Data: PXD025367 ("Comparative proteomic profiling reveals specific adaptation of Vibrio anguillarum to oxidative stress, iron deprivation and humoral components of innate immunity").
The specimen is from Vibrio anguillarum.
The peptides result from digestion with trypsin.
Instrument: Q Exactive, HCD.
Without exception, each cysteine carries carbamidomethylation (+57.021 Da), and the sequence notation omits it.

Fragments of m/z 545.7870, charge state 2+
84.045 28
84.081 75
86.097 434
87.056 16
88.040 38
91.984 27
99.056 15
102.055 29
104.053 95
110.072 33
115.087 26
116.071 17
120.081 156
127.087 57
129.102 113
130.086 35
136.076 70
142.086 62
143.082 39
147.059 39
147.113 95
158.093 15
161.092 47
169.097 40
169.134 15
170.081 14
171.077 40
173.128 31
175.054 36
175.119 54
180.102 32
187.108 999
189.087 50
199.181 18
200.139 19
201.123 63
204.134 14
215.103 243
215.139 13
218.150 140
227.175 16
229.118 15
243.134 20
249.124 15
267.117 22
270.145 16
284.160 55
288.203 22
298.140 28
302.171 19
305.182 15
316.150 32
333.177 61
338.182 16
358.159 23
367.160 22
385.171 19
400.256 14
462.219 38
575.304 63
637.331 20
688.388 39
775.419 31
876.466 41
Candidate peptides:
1. DVTSLLEDAK (prob. 99%)
Modifications: none | Formula: C46H79N11O19 | Theoretical neutral mass: 1089.5554 Da | Bonds covered: 8 of 9 | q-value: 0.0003 | Protein's organism: Vibrio anguillarum | Neutral mass: 1089.559 Da
Assignments: imm E-H2O 84.045, imm K-NH3 84.081, imm L/I 86.097, a1 88.040, imm E 102.055, y1-H2O 129.102, y1-NH3 130.086, y1 147.113, internal TS-CO 161.092, internal TS-H2O 171.077, a2 187.108, internal TS 189.087, internal LL-CO 199.181, y2-H2O 200.139, y2-NH3 201.123, b2 215.103, internal LE-CO 215.139, y2 218.150, internal LL 227.175, internal LE 243.134, internal TSL-H2O 284.160, b3-H2O 298.140, internal TSL 302.171, b3 316.150, y3 333.177, internal LED 358.159, b4-H2O 385.171, y4 462.219, y5 575.304, y6 688.388, y7 775.419, y8 876.466